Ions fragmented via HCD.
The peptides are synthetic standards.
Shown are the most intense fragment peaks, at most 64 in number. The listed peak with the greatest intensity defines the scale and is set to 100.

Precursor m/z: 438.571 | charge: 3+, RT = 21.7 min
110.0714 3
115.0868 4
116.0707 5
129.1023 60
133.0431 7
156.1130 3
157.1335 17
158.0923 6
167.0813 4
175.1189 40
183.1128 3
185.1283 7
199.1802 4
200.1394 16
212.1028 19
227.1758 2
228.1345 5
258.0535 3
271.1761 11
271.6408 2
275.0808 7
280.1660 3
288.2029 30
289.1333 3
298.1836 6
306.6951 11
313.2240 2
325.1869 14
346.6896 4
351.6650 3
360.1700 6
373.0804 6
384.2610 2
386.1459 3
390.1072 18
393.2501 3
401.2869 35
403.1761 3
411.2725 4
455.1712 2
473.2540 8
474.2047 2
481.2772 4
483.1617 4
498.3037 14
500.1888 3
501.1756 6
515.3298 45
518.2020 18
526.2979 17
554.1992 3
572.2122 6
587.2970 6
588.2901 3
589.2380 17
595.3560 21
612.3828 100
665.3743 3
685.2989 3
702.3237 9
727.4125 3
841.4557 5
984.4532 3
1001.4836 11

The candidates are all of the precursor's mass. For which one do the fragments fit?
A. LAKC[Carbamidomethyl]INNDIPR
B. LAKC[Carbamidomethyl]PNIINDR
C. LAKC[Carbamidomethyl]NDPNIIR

Which one? C, LAKC[Carbamidomethyl]NDPNIIR. Per candidate, the matched b and y ions number 6 for A, 6 for B and 15 for C.

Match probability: 99%
Identified fragments:
175.12 y1
288.20 y2
401.29 y3
515.33 y4
612.38 y5
306.70 y5++
727.41 y6
841.46 y7
1001.48 y8
185.13 b2
313.22 b3
473.25 b4
587.30 b5
702.32 b6
351.67 b6++
158.09 y1-NH3
271.18 y2-NH3
384.26 y3-NH3
498.30 y4-NH3
595.36 y5-NH3
298.18 y5-NH3++
984.45 y8-NH3
685.30 b6-NH3
157.13 a2
199.18 int(II-CO)
200.14 int(AK)
212.10 int(PN)
227.18 int(II)
228.13 int(NI)
275.08 int(C[Carbamidomethyl]N)
289.13 int(KC[Carbamidomethyl])
325.19 int(PNI)
360.17 int(AKC[Carbamidomethyl])
390.11 int(C[Carbamidomethyl]ND)
403.18 int(KC[Carbamidomethyl]N)
518.20 int(KC[Carbamidomethyl]ND)
133.04 imm. C(cam)